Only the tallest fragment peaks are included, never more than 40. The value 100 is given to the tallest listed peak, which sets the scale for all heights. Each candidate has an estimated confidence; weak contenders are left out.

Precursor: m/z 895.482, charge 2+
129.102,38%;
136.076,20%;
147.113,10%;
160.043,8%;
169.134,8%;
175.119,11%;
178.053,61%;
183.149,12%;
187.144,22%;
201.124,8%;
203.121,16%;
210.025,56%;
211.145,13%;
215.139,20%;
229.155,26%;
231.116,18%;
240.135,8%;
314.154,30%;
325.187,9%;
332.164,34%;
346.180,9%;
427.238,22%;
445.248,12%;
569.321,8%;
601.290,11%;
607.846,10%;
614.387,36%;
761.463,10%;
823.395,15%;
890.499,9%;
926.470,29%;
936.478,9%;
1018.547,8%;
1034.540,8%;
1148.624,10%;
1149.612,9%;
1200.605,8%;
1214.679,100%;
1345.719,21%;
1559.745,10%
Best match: MVTLMPVQEFPIEKK
Confidence: 99%
Formula: C82H136N18O22S2
Backbone bonds with an ion: 8 of 14
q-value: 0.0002
Protein: Coilin (COIL, Q8RWK8)
Position in protein: 458-472
Neutral mass: 1788.949 Da
Residues the ladder does not order: M1-V2, P6-Q8, P11-K14
Assignments: 147.113 y1 | 614.387 y5 | 761.463 y6 | 890.499 y7 | 1214.679 y10 | 607.846 y10++ | 1345.719 y11 | 231.116 b2 | 332.164 b3 | 445.248 b4 | 129.102 y1-H2O | 314.154 b3-H2O | 427.238 b4-H2O | 203.121 a2 | 183.149 PI-CO internal | 187.144 TL-CO internal | 201.124 VT internal | 211.145 PI internal | 215.139 TL internal | 325.187 PVQ internal | 346.180 TLM internal

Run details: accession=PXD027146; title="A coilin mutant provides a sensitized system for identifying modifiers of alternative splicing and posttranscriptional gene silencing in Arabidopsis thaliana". The sample originates from Arabidopsis thaliana. Immunoprecipitation-mass spectrometry was used to find proteins that interact with coilin in Arabidopsis. Transgenic seedlings expressing epitope-tagged coilin (coilin-FLAG, FLAG-coilin or coilin-mRed) were used as bait, with anti-FLAG or RFP-trap pull-downs. 2-week-old seedlings ground in liquid nitrogen, extracted in SPII+ buffer, anti-FLAG M2 or RFP-trap magnetic bead IP; digested peptides run on an Ultimate 3000 nanoLC with a 90 min gradient on a Q Exactive; Proteome Discoverer search against Araport11. Recorded for this sample: strain: Col-0; material: seedlings; time: 2 weeks old. Digested with trypsin. Spectra were acquired by HCD fragmentation; the instrument was Q Exactive.